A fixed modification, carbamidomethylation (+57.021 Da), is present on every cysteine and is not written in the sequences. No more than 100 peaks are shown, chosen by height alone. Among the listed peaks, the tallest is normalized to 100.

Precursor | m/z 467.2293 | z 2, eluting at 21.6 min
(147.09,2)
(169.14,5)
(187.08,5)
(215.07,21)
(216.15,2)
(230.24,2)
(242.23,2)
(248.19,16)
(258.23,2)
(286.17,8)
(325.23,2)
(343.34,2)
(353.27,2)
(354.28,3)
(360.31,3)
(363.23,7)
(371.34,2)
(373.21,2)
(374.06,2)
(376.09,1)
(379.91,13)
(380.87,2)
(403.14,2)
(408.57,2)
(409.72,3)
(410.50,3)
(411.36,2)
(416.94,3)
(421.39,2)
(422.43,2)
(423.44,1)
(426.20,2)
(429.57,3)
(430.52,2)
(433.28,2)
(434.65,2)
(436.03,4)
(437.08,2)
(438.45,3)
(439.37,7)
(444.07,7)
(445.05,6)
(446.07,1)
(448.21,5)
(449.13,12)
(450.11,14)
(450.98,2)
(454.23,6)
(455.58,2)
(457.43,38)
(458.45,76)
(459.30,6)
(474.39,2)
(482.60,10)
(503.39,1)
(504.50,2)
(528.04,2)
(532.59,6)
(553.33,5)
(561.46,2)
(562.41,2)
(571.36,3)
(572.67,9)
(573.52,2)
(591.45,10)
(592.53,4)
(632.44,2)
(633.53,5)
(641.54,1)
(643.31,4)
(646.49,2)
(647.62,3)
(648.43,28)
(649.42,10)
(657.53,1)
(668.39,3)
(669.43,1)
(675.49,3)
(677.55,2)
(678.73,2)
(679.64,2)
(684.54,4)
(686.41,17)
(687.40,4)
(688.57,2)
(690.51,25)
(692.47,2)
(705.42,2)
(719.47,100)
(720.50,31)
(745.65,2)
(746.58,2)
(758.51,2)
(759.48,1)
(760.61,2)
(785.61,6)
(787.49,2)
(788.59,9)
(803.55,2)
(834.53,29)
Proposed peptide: VDAGEVDTK
Match probability: 99%
Not ruled out: none found
Molecular formula: C38H64N10O17 | Mass error: -1.1 ppm | Intensity explained: 55% | Bonds covered: 7 of 8 | Specificity: one end was not made by the enzyme | Residues whose order the peaks leave open: E5-V6
Peaks accounted for:
215.07	b2
248.19	y2
286.17	b3
343.34	b4
363.23	y3
454.23	b5-H2O
458.45	precursor-H2O++
553.33	b6-H2O
571.36	b6
591.45	y5
592.53	y5 13C
648.43	y6
649.42	y6 13C
668.39	b7-H2O
669.43	b7-H2O 13C
686.41	b7
687.40	b7 13C
719.47	y7
720.50	y7 13C
787.49	b8
834.53	y8

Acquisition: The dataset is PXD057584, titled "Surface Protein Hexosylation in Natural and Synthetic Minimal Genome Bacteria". Species in the dataset: Mycoplasmoides genitalium G37 and Mycoplasma mycoides subsp. capri str. GM12. The study tests whether the surface protein hexosylation system, which uses hexoses cleaved from exogenous oligosaccharides, is conserved in minimal-genome mycoplasmas, including the synthetic minimal bacterium JCVI-Syn3A. Membrane-enriched proteins were digested and analysed by LC-MS/MS to find hexosylated peptides and sites. Experimental condition: strain: JCVI-Syn3A; material: membrane-enriched cell fraction; genotype: synthetic minimal genome; medium: SP4 medium with 3 mg/mL maltose; time: stationary phase; extract: trypsin/Lys-C digest, C18 cleanup. The protease used was trypsin. Acquired on LTQ Orbitrap Velos Pro. Fragment m/z values are accurate only to about 0.5.